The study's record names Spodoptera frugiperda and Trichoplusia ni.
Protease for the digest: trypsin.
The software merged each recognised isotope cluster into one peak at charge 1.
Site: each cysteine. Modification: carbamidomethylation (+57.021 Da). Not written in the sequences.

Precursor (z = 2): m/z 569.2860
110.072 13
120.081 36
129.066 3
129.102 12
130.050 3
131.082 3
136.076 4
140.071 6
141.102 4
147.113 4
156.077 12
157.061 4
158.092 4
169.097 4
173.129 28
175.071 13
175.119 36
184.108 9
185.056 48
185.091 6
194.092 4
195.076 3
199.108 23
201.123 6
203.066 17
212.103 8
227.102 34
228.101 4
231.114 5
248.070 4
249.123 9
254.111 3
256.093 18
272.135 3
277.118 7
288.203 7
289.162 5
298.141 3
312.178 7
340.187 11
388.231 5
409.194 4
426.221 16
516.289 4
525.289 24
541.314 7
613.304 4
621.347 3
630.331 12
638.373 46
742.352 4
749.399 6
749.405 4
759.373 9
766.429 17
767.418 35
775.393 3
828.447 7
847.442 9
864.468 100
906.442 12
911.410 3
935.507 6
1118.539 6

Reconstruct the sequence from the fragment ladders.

The 2+ precursor at m/z 569.2860 corresponds to a neutral mass of 1136.557 Da.

Starting from water plus a proton (19.018), the y series reads from the C-terminus:
y1 175.119: +156.101 = R
y2 312.178: +137.059 = H
y3 426.221: +114.043 = N
y4 525.289: +99.068 = V
y5 638.373: +113.084 = L/I
y6 767.418: +129.045 = E
y7 864.468: +97.050 = P
y8 935.507: +71.039 = A
Subtract the last y ion from the whole peptide (MH+): 202.06 = possibly A + M, or D + S (order not shown)

That gives <202.06>APELVNHR; these steps do not settle the rest. I and L are not distinguished.

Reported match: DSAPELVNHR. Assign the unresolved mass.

202.06 Da is DS, whose residues add up to 202.059.
The whole peptide comes to 1136.557 Da, against 1136.557 measured.

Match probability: 99%
Ions assigned:
imm H	110.072
int AP-CO	141.102
y1-NH3	158.092
int AP	169.097
a2	175.071
y1	175.119
b2-H2O	185.056
int PE-CO	199.108
b2	203.066
int PE	227.102
b3-H2O	256.093
int APE	298.141
y2	312.178
int PEL	340.187
y3-NH3	409.194
y3	426.221
y4	525.289
y5-NH3	621.347
y5	638.373
y6-H2O	749.405
y6	767.418
y7-NH3	847.442
y7	864.468
y8	935.507